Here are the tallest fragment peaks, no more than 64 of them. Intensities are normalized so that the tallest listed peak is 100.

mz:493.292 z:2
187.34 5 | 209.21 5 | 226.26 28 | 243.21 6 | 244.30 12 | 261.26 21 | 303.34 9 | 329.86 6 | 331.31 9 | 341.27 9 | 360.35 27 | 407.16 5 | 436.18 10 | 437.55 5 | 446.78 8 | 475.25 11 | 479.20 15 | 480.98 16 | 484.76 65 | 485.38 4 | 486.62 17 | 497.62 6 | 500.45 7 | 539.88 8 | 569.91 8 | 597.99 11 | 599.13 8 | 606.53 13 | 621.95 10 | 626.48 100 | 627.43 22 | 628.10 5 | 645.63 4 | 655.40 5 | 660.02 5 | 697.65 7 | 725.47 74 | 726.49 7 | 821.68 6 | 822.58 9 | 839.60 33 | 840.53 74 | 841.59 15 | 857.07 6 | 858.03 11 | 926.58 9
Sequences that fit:
1. RAIGVEVNK (high)
Calculated mass: 984.5716 Da | Intensity explained: 49% | Bond coverage: 4 of 8 | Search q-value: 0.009 | Measured neutral mass: 984.569 Da
Peak labels:
243.21: y(2)-H2O
244.30: y(2)-NH3
261.26: y(2)
341.27: b(3)
360.35: y(3)
484.76: prec-H2O^2
626.48: b(6)
725.47: b(7)
726.49: b(7) 13C
821.68: b(8)-H2O
822.58: b(8)-NH3
839.60: b(8)

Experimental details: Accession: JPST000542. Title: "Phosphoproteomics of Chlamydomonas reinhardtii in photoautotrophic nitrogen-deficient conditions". Conditions of this sample: organism: Chlamydomonas reinhardtii; material: cells; medium: photoautotrophic, nitrogen-deficient, air with 5% CO2. The digesting enzyme was trypsin. MS/MS acquired on LTQ Orbitrap. Low-resolution MS/MS; allow 0.5 m/z on fragment masses.